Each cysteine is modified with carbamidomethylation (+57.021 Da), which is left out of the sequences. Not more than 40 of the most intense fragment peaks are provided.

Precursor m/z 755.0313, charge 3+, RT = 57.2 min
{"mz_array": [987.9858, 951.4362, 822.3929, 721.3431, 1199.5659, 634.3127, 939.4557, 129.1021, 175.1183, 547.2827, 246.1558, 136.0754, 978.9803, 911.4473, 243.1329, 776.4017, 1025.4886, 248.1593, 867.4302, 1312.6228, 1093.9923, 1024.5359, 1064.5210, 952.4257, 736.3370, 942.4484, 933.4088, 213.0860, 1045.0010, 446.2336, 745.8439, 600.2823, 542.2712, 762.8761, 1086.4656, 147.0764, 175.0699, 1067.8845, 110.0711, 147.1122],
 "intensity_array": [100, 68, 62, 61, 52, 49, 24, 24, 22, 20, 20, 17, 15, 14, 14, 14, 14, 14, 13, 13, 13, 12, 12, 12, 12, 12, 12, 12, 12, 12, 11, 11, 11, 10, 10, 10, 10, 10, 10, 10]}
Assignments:
y1 +R 175.1183
y2 +A 246.1558
y4 +AE 446.2336
y5 +T 547.2827
y6 +S 634.3127
y7 +S 721.3431
y8 +T 822.3929
y9 +E 951.4362
y10 +I 1064.5210
y16^2 867.4302
y18^2 +GS 939.4557
y19^2 +P 987.9858
b2 +SS 175.0699
b11 1086.4656
b12 +L 1199.5659
b12^2 600.2823
b21^2 1045.0010
y9-H2O 933.4088
y19-H2O^2 978.9803
b15-H2O^2 762.8761
a2 147.0764
int. IE 243.1329
Candidate peptides:
1. SSNPGSLRDDGLIETSSTAEAR (99%)
Mods: none | Molecular formula: C90H151N29O39 | Monoisotopic mass: 2262.0724 Da | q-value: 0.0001 | Residues whose order the peaks leave open: G5-S6, L7-G11, A19-E20

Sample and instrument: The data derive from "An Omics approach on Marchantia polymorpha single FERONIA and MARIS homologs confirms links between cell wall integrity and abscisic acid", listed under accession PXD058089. The biological source of the sample is Marchantia polymorpha. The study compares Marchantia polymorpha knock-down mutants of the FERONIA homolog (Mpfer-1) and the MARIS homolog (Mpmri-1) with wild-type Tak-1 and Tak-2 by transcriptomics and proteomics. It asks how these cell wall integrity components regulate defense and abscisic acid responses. The enzyme used for digestion was trypsin. Setup: Q Exactive Plus, HCD.